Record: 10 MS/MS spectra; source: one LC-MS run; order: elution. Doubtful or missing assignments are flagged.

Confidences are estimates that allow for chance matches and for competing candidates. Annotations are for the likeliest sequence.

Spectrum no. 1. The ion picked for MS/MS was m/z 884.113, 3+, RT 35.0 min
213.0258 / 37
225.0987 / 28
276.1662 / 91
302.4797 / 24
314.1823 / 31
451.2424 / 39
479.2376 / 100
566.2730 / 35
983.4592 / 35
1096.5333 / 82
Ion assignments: y2 = 276.1662, b6 = 479.2376, b7 = 566.2730, b12 = 983.4592, b13 = 1096.5333, b4-H2O = 225.0987, a6 = 451.2424
Proposed sequence: AGGGVHSTSSAALPASPAALAGEERETR (60%); alternatively something unlisted (40%)

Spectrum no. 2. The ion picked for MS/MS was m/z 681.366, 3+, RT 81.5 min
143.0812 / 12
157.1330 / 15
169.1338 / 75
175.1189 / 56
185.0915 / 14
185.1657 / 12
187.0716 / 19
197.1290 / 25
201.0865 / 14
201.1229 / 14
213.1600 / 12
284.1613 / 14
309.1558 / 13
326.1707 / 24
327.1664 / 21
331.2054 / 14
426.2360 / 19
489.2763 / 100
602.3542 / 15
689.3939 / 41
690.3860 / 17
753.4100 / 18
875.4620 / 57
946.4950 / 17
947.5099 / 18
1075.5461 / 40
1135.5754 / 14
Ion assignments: y1 = 175.1189, y3 = 331.2054, y5 = 489.2763, y6 = 602.3542, y7 = 689.3939, y9 = 875.4620, y10 = 946.4950, y11 = 1075.5461, b2 = 143.0812, b4-H2O = 327.1664, b5-H2O = 426.2360, b8-H2O = 753.4100, internal VP-CO = 169.1338, internal VL-CO = 185.1657, internal GE = 187.0716, internal VP = 197.1290, internal EA = 201.0865, internal TV = 201.1229, internal VL = 213.1600, internal PVE = 326.1707
Proposed sequence: AATTVLDVPVEAGESLGTGVR (90%)

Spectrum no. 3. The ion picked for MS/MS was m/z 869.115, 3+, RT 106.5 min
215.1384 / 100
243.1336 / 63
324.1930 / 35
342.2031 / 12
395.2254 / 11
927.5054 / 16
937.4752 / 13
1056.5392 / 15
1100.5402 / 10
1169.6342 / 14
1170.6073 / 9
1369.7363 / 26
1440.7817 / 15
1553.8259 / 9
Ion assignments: y8 = 927.5054, y9 = 1056.5392, y10 = 1169.6342, y12 = 1369.7363, y13 = 1440.7817, b2 = 243.1336, b3 = 342.2031, b3-H2O = 324.1930, b4-H2O = 395.2254, a2 = 215.1384
Proposed sequence: EIVAM(ox)SGNAYLASLIEHLSSQTVR (90%)

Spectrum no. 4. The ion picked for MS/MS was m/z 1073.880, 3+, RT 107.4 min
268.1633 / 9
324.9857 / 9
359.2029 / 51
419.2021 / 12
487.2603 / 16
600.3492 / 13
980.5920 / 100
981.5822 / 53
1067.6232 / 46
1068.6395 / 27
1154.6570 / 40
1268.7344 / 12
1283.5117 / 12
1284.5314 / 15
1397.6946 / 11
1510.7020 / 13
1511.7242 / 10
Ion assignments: y3 = 359.2029, y5 = 487.2603, y6 = 600.3492, y10 = 980.5920, y11 = 1067.6232, y12 = 1154.6570, b3 = 419.2021, b11 = 1283.5117, internal PGL = 268.1633
Proposed sequence: RFDSGQSFNDEIISGAVELSSPGLIIGAPSR (90%)

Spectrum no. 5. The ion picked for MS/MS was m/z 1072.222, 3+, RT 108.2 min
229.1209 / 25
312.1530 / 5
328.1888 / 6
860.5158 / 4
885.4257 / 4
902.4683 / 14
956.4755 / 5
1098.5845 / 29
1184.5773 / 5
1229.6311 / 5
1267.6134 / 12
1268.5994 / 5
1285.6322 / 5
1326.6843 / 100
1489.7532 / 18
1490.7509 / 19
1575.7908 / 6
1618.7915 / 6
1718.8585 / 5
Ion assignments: y8 = 902.4683, y10 = 1098.5845, y11 = 1229.6311, y12 = 1326.6843, y13 = 1489.7532, y14 = 1618.7915, b2 = 229.1209, b3 = 328.1888, b9 = 885.4257, b10 = 956.4755, b12 = 1184.5773, b13 = 1285.6322, b13-H2O = 1267.6134, b13-NH3 = 1268.5994, y13 M+1 = 1490.7509
Proposed sequence: VEVGETQAAADITIVVEYPMPVQEVASNVR (90%)

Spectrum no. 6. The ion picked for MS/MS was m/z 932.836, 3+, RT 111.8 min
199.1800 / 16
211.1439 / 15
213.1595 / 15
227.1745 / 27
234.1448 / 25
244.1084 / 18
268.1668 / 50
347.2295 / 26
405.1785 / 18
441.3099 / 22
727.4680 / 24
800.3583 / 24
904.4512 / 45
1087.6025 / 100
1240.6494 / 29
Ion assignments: y2 = 234.1448, y3 = 347.2295, y7 = 727.4680, y11 = 1087.6025, b2 = 227.1745, b4 = 441.3099, b12 = 1240.6494, a2 = 199.1800, internal PL = 211.1439, internal VL = 213.1595, internal PLG = 268.1668
Proposed sequence: ILLTPMGQTGVEPLGAMGSDTPIAVLSK (90%)

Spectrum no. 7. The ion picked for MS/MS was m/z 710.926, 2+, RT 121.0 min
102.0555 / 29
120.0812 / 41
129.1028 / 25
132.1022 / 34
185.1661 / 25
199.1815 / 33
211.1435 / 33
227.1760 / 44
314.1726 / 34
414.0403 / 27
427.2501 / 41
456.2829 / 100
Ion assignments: y1 = 132.1022, y5 = 456.2829, b2 = 227.1760, b4 = 427.2501, a2 = 199.1815, internal IP = 211.1435, internal LEA = 314.1726, imm E = 102.0555
Proposed sequence: LLEAIPGASIPLGGL (90%)

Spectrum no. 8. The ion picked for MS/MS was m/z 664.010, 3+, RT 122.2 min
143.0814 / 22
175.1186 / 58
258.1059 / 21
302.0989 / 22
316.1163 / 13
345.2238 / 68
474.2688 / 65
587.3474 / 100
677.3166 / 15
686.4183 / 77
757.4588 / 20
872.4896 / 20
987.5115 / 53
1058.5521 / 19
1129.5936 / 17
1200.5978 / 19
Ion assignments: y1 = 175.1186, y3 = 345.2238, y4 = 474.2688, y5 = 587.3474, y6 = 686.4183, y7 = 757.4588, y8 = 872.4896, y9 = 987.5115, y10 = 1058.5521, y11 = 1129.5936, b6 = 677.3166, internal AA = 143.0814, internal ADD = 302.0989, internal DAE = 316.1163
Proposed sequence: FTDAELLAAADDAVLEGLR (99%)

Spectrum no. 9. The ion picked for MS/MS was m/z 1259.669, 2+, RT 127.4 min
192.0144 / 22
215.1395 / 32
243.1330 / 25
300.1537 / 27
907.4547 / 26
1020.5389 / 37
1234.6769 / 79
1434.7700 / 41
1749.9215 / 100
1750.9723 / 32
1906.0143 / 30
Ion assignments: y8 = 907.4547, y9 = 1020.5389, y11 = 1234.6769, y13 = 1434.7700, y16 = 1749.9215, y18 = 1906.0143, b2 = 243.1330, a2 = 215.1395, internal LAD = 300.1537
Proposed sequence: ELLADAGVSDLSITLLTTDTGWVK (90%)

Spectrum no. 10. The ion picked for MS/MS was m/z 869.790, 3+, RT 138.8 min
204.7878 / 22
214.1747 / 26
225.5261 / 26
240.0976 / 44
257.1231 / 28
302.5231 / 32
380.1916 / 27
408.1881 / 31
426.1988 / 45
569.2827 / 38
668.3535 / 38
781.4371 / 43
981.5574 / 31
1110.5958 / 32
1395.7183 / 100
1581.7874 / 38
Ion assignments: y5 = 569.2827, y6 = 668.3535, y7 = 781.4371, y9 = 981.5574, y10 = 1110.5958, y13 = 1395.7183, y14 = 1581.7874, b2 = 257.1231, b2-NH3 = 240.0976, b4-NH3 = 426.1988
Proposed sequence: QQSVAAGLSALWGDIETVLVHDAAR (90%)

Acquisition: Sample organism: Microbacterium sp. Conditions of this sample: strain: HG3. The peptides result from digestion with trypsin. Acquisition instrument: Q Exactive HF.